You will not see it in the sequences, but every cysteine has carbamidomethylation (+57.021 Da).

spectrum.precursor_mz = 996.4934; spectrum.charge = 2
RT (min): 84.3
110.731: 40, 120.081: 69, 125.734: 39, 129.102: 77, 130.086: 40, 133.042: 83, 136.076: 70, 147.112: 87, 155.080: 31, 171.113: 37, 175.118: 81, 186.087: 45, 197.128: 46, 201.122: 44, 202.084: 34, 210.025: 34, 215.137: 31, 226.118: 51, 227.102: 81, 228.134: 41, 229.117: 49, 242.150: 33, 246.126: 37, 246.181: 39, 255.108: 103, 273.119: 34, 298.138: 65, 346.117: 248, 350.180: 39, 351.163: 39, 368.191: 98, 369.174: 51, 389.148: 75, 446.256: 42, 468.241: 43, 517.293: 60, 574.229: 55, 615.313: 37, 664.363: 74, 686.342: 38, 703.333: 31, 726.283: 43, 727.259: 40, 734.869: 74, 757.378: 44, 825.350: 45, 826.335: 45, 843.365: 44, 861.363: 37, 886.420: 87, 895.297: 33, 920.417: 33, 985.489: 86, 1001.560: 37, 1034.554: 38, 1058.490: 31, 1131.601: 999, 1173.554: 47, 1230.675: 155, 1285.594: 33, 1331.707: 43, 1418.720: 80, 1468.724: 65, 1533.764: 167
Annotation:
* 120.081 = imm. F
* 129.102 = y1-H2O
* 130.086 = y1-NH3
* 133.042 = imm. C(cam)
* 147.112 = y1
* 171.113 = int AV
* 186.087 = b2
* 197.128 = int VP
* 201.122 = int TV
* 229.117 = int ID
* 246.181 = y2
* 298.138 = int PAE
* 346.117 = b3
* 369.174 = int PAEA
* 389.148 = int CID
* 446.256 = y4
* 468.241 = int PAEAV
* 517.293 = y5
* 574.229 = b5
* 615.313 = int PAEAVF
* 664.363 = y6
* 843.365 = b8-H2O
* 861.363 = b8
* 1034.554 = y10
* 1131.601 = y11
* 1230.675 = y12
* 1331.707 = y13
* 1533.764 = y15
Candidate sequences:
- ANCIDSTVPAEAVFAAEVK: 0.99
Modified residues: only the fixed ones
Chemical formula: C86H138N22O30S
Theoretical neutral mass: 1990.9670 Da
Cleavages seen: 13 of 18
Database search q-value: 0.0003
Source protein: rRNA 2'-O-methyltransferase fibrillarin (AXG93_3256s1430, A0A176VMA2)
Location: 255-273
Precursor neutral mass: 1990.972 Da
Order taken from the database: A1-N2, A10-V13, A16-E17

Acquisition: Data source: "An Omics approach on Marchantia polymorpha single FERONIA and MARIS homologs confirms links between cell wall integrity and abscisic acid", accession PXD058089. The sample was obtained from Marchantia polymorpha. Recorded for this sample: run type: fraction series; material: thallus with rhizoids; pooled conditions: Tak-1, Tak-2, Mpfer-1, Mpmri-1; extract: strong cation exchange fractionation; fraction: SCX fraction 5. Cleaved with trypsin. Spectra were acquired by HCD fragmentation; the instrument was Q Exactive Plus.